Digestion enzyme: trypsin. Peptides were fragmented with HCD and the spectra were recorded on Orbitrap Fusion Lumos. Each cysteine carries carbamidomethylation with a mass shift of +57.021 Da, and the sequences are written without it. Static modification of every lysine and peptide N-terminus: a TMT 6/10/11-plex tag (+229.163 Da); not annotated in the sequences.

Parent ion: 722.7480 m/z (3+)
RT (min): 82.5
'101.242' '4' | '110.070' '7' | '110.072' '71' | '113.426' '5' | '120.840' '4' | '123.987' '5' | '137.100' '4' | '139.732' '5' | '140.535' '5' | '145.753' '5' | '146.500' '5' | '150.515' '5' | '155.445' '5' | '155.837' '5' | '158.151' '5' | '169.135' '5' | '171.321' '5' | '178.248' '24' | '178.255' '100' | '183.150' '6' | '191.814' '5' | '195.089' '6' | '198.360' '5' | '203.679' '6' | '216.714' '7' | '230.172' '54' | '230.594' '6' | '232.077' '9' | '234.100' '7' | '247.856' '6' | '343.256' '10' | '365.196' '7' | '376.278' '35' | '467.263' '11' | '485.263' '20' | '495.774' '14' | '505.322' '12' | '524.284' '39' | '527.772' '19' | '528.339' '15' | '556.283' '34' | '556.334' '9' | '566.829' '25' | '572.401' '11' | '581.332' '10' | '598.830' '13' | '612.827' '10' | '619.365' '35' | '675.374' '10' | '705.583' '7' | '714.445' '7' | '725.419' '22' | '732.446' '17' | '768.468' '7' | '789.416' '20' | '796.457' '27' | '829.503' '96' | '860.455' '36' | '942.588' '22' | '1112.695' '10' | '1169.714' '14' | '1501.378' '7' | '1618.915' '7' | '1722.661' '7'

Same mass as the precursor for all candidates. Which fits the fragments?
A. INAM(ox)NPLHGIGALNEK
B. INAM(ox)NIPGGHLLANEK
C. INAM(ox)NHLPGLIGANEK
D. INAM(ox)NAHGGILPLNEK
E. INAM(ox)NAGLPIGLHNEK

Pick D, INAM(ox)NAHGGILPLNEK.

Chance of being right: 0.99
Marked peaks: 110.072 = H immonium, 195.089 = int. HG, 230.172 = tag ion, 343.256 = b1, 365.196 = int. HGGI, 376.278 = y1, 505.322 = y2, 527.772 = b8^2+, 528.339 = b3, 556.283 = b9^2+, 612.827 = b10^2+, 619.365 = y3, 675.374 = b4, 714.445 = y4-18, 725.419 = b5-64, 732.446 = y4, 789.416 = b5, 796.457 = b6-64, 829.503 = y5, 860.455 = b6, 942.588 = y6, 1112.695 = y8, 1169.714 = y9